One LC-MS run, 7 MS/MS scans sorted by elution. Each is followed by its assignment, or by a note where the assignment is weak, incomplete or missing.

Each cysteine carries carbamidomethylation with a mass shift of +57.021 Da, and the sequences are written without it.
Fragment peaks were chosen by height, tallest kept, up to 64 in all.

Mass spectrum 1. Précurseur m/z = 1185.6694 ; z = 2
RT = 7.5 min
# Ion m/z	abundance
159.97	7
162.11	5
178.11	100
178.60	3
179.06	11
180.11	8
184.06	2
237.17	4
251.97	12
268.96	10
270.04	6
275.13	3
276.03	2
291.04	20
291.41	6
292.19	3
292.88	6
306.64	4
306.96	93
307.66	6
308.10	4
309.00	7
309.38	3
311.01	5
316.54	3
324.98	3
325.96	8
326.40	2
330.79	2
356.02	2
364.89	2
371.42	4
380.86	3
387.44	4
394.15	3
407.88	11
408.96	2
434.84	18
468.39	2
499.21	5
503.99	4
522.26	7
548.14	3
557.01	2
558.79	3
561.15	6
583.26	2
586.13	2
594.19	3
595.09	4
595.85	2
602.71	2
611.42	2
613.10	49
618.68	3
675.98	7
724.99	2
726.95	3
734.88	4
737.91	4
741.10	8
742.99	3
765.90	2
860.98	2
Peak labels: no ion series assigned
Likeliest peptide: no reliable match

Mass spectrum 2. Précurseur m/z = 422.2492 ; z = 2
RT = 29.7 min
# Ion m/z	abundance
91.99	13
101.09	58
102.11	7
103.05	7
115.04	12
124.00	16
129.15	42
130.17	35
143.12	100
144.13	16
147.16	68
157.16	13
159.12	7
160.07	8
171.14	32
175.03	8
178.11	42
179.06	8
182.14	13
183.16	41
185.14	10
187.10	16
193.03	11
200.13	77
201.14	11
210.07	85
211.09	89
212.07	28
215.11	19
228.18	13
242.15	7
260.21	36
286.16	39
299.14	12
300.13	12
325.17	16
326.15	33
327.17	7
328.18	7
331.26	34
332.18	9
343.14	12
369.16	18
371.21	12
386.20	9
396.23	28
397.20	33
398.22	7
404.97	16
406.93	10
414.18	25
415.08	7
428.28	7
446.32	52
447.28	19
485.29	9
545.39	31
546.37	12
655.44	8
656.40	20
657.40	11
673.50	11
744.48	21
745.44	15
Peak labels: 129.15: y1-H2O; 143.12: a2; 147.16: y1; 171.14: b2; 242.15: y2-H2O; 260.21: y2; 299.14: b3; 328.18: y6-H2O^2+; 331.26: y3; 428.28: y4-H2O; 446.32: y4; 447.28: y4 13C; 485.29: a5; 545.39: y5; 546.37: y5 13C; 655.44: y6-H2O; 656.40: y6-NH3; 673.50: y6; 744.48: y7
Likeliest peptide: VAQVDALK (prob. 98%)
PTMs: none
Calculated monoisotopic mass: 842.4862 Da
Intensity explained: 35%
Order not fixed by the main ion series: none

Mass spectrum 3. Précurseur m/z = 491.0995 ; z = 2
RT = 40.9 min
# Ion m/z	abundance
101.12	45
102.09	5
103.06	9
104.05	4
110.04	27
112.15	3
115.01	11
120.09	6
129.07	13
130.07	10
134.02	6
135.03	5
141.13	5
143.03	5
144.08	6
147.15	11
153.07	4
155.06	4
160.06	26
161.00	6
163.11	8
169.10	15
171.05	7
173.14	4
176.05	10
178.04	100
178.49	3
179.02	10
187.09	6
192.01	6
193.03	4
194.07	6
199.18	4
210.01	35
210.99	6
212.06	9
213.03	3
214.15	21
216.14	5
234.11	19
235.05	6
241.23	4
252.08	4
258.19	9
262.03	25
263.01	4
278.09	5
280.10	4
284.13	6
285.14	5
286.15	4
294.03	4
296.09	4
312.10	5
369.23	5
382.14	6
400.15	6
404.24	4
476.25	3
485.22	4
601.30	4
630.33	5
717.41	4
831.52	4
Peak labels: no ion series assigned
Likeliest peptide: not identified

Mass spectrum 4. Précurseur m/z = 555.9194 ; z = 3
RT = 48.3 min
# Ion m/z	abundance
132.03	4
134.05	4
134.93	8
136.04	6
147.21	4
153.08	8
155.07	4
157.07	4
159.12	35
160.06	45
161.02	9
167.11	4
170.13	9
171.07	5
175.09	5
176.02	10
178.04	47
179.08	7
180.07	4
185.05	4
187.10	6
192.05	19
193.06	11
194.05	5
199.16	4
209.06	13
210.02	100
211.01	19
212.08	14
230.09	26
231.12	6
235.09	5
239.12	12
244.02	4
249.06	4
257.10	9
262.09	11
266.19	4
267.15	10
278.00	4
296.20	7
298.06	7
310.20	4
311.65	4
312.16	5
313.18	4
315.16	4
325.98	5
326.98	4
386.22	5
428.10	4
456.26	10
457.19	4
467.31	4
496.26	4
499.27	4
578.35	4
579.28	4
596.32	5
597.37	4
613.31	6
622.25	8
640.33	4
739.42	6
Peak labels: 159.12: imm(W); 209.06: b2; 239.12: y2-H2O; 257.10: y2; 296.20: b3; 386.22: y3; 456.26: b4; 457.19: b4 13C; 499.27: y4; 613.31: y5; 622.25: b6-H2O; 640.33: b6; 739.42: b7
Likeliest peptide: AHSCPSVWQNIEHT (prob. 98%)
PTMs: only the fixed ones
Calculated monoisotopic mass: 1664.7365 Da
Intensity explained: 19%
Order not fixed by the main ion series: A1-H2, P5-S6, W8-Q9, H13-T14

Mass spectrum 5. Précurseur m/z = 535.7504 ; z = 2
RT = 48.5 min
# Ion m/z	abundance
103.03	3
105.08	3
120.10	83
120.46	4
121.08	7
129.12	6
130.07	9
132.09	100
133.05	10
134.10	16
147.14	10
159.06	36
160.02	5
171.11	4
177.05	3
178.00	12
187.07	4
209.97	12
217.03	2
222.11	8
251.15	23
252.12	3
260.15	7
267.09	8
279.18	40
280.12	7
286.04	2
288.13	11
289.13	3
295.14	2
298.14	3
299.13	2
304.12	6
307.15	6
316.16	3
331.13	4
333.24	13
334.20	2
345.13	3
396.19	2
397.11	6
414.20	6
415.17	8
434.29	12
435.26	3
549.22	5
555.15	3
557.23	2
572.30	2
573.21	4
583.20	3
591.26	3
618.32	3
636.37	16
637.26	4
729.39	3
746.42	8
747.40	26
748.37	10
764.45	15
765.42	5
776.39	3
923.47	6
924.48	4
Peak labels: 120.10: imm(F); 129.12: y1-H2O; 130.07: y1-NH3; 147.14: y1; 307.15: y2; 434.29: b4; 618.32: b6-H2O; 636.37: b6; 746.42: b7-H2O; 747.40: b7-NH3; 748.37: b7-NH3 13C; 764.45: b7; 765.42: b7 13C
Likeliest peptide: KASFSDQCK (prob. 45%)

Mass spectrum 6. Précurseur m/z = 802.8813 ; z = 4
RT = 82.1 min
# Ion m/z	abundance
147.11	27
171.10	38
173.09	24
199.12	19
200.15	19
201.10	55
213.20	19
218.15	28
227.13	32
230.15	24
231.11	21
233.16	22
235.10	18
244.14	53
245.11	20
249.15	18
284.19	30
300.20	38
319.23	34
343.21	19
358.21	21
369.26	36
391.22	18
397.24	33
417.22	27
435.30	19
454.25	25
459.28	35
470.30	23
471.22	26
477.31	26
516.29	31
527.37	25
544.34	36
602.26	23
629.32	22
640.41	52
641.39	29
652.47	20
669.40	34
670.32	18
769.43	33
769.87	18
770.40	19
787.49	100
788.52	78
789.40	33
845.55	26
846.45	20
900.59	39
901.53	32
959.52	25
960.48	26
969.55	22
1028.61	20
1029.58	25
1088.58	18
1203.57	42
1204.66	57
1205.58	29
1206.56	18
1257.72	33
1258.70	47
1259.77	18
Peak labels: no ion series assigned
Likeliest peptide: unassigned

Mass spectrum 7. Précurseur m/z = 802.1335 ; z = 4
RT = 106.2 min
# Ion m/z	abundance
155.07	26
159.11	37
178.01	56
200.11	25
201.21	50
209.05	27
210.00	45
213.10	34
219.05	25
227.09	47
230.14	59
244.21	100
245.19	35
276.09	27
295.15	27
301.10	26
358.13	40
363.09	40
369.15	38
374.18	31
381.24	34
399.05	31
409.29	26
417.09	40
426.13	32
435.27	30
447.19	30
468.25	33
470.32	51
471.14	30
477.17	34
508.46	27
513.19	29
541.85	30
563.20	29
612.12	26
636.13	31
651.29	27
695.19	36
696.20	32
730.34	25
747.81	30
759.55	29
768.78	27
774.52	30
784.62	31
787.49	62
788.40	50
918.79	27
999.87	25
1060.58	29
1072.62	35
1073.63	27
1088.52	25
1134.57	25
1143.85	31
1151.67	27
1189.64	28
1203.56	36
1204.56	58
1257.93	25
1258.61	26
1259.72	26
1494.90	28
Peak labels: 155.07: y2-H2O; 230.14: a3; 1060.58: b19^2+; 1189.64: a11
Likeliest peptide: GLSDRVNMRTSSSIQNEDEATSMELIAPGP (prob. 60%)

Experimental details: Digest: trypsin. Fragmentation | HCD. Fragments were measured at unit resolution, so match them within 0.5 m/z.